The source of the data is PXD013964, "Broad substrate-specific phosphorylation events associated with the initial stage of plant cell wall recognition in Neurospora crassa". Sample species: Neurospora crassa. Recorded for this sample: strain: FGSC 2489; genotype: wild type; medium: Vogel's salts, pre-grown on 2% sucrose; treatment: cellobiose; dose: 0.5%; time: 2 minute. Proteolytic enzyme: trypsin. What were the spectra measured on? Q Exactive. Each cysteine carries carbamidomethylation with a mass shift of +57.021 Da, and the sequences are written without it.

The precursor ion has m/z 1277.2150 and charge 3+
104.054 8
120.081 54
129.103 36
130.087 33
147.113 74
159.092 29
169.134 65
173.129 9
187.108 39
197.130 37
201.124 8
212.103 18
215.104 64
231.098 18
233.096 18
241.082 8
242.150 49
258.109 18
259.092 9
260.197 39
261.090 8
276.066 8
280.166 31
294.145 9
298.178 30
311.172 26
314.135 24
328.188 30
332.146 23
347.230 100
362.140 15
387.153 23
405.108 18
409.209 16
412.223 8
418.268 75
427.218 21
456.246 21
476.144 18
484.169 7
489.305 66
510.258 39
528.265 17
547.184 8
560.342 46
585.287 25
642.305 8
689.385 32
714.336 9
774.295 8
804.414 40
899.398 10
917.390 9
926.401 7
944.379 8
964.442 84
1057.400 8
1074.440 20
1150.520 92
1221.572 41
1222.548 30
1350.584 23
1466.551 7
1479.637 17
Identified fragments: 147.11: y(1) +K | 260.20: y(2) +L | 347.23: y(3) +S | 418.27: y(4) +A | 489.31: y(5) +A | 560.34: y(6) +A | 689.39: y(7) +E | 804.41: y(8) +D | 964.44: y(9) +C | 1150.52: y(10) +W | 1221.57: y(11) +A | 1479.64: y(13) +EE | 215.10: b(2) +DV | 328.19: b(3) +L | 456.25: b(4) +Q | 585.29: b(5) +E | 714.34: b(6) +E | 1074.44: b(9) +DNM | 129.10: y(1)-H2O | 130.09: y(1)-NH3 | 201.12: y(4)-NH3²⁺ | 187.11: a(2) | 169.13: PV-CO internal | 197.13: PV internal | 212.10: NP internal | 231.10: TE internal | 233.10: TM internal | 241.08: EE-H2O internal | 242.15: LQ internal | 258.11: QE internal | 259.09: EE internal | 261.09: ME internal | 276.07: CD internal | 280.17: PVT-H2O internal | 298.18: PVT internal | 311.17: NPV internal | 314.14: TET-H2O internal | 332.15: TET internal | 362.14: ETM internal | 387.15: QEE internal | 405.11: CDE internal | 412.22: NPVT internal | 427.22: PVTE internal | 476.14: CDEA internal | 528.27: PVTET internal | 104.05: M immonium | 120.08: F immonium | 159.09: W immonium
Candidate: DVLQEEDNMEDFLNPVTETMEEAWCDEAAASLK
Conf.: 0.99
Calculated monoisotopic mass: 3828.6329 Da
Protein: glutamate--tRNA ligase (NCU08894, Q1K698)
Residues whose order the peaks leave open: D1-V2, D7-M9, E10-M20